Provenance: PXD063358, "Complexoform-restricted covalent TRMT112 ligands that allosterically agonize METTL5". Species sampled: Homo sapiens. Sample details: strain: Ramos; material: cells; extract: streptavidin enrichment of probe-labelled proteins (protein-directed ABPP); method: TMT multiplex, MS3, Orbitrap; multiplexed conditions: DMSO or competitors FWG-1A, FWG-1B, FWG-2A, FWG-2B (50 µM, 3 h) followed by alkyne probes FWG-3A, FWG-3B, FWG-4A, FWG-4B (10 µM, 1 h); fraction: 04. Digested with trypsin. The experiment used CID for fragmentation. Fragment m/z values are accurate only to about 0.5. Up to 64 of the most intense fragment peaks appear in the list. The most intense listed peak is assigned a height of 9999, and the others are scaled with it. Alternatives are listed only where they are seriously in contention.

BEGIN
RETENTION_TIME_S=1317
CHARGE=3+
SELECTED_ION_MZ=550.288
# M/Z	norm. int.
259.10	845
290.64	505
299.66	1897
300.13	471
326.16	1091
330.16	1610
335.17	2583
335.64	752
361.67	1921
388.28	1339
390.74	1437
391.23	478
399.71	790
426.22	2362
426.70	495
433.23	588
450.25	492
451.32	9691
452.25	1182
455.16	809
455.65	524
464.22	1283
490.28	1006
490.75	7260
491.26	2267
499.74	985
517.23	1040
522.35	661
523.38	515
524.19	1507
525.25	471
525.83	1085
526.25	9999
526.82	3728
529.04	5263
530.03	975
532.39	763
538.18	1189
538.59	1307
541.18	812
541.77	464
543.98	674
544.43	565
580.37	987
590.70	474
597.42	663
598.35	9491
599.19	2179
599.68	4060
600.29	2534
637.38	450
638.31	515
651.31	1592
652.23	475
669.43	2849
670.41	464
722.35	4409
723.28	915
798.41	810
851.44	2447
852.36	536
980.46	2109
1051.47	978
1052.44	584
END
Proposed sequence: (tmtpro)-QM(ox)AAEEAM(ox)K(tmtpro), very strong, 99%
Molecular formula: C56[13C]14H119N13[15N]4O23S2; Share of listed intensity explained: 68%; Bonds covered: 7 of 8; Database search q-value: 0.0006; Protein: Double-stranded RNA-specific adenosine deaminase (ADAR, P55265); Residues the ladder does not order: M2-A3
Identified fragments: 451.32 is y1 +K(tmtpro), 598.35 is y2 +M(ox), 299.66 is y2++, 669.43 is y3 +A, 335.17 is y3++, 798.41 is y4 +E, 399.71 is y4++, 464.22 is y5++ +E, 499.74 is y6++ +A, 433.23 is b1 +(tmtpro)-Q, 651.31 is b3 +M(ox)A, 722.35 is b4 +A, 361.67 is b4++, 851.44 is b5 +E, 426.22 is b5++, 980.46 is b6 +E, 490.75 is b6++, 1051.47 is b7 +A, 526.25 is b7++, 599.68 is b8++ +M(ox), 390.74 is y4-H2O++, 517.23 is b7-H2O++, 580.37 is b2 or y2-H2O, 452.25 is y1 13C, 599.19 is y2 13C, 652.23 is b3 13C, 670.41 is y3 13C, 723.28 is b4 13C, 852.36 is b5 13C, 1052.44 is b7 13C